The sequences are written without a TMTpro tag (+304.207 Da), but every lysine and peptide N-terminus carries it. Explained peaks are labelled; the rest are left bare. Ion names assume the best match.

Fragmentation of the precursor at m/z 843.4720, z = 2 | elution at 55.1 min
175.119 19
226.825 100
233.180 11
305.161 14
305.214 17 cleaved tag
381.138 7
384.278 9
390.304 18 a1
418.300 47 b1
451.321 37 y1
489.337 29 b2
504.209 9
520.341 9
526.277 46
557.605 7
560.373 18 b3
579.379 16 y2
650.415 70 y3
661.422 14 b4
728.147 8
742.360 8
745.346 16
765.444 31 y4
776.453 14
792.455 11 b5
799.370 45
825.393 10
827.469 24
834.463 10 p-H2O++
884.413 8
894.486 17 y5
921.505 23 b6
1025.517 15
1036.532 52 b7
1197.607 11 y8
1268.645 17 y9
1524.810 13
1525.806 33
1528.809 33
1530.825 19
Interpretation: IAATMEN(+0.98)AQK
Confidence: secure, 99%
Modifications: deamidation on N7
Chemical formula: C60[13C]14H126N14[15N]4O23S
Matched intensity: 48%
Bond coverage: 9 of 9
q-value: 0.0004
Source protein: Maltose/maltodextrin-binding periplasmic protein (malE, P0AEX9)
Organism: Escherichia coli
Neutral mass: 1684.929 Da

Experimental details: Proteolysis was carried out with trypsin. Spectrometer: Orbitrap Fusion Lumos.